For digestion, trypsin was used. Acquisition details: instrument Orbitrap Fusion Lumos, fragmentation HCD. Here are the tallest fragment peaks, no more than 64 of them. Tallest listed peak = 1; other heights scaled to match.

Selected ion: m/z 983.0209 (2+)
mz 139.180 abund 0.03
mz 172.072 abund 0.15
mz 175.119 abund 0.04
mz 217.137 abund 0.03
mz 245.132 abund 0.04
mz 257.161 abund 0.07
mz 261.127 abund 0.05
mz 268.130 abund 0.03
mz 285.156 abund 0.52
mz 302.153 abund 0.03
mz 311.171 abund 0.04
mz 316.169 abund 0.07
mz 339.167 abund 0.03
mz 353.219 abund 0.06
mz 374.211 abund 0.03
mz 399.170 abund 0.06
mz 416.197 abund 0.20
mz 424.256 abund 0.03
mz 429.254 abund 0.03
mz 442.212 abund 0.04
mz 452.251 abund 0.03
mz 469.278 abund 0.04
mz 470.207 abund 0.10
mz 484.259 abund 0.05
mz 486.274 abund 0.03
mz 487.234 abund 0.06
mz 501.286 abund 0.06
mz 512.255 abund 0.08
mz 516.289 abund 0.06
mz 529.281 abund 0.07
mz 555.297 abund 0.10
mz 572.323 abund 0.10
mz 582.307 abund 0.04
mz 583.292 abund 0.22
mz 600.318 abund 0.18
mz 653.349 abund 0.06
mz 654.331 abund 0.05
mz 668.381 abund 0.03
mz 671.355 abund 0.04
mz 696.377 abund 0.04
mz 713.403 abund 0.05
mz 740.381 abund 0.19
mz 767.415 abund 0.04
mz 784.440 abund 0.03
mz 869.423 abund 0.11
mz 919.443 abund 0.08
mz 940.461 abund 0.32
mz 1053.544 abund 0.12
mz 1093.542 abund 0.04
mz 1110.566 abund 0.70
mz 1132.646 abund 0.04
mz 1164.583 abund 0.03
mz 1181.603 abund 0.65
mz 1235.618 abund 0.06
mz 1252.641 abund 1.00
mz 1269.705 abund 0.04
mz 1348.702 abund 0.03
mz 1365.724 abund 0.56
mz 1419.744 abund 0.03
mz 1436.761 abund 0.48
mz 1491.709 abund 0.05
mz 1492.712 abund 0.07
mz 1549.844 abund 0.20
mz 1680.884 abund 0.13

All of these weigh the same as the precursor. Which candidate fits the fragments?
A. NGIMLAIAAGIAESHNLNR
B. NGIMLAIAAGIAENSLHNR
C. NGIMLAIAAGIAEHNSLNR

Pick A, NGIMLAIAAGIAESHNLNR.

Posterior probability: 99%
Ions assigned: y1 +R 175.119; y4 +NLN 516.289; y5 +H 653.349; y6 +S 740.381; y7 +E 869.423; y8 +A 940.461; y9 +I 1053.544; y10 +G 1110.566; y11 +A 1181.603; y12 +A 1252.641; y13 +I 1365.724; y14 +A 1436.761; y15 +L 1549.844; y16 +M 1680.884; b2 +NG 172.072; b3 +I 285.156; b4 +M 416.197; b5 +L 529.281; b6 +A 600.318; b7 +I 713.403; b8 +A 784.440; y10-NH3 1093.542; y11-NH3 1164.583; y12-NH3 1235.618; y13-NH3 1348.702; y14-NH3 1419.744; b3-NH3 268.130; b4-NH3 399.170; b5-NH3 512.255; b6-H2O 582.307; b6-NH3 583.292; b7-NH3 696.377; b8-NH3 767.415; a3 257.161; a5 501.286; a6 572.323; internal-IM-CO 217.137; internal-IM 245.132; internal-GIM 302.153; internal-MLA 316.169; internal-IMLA 429.254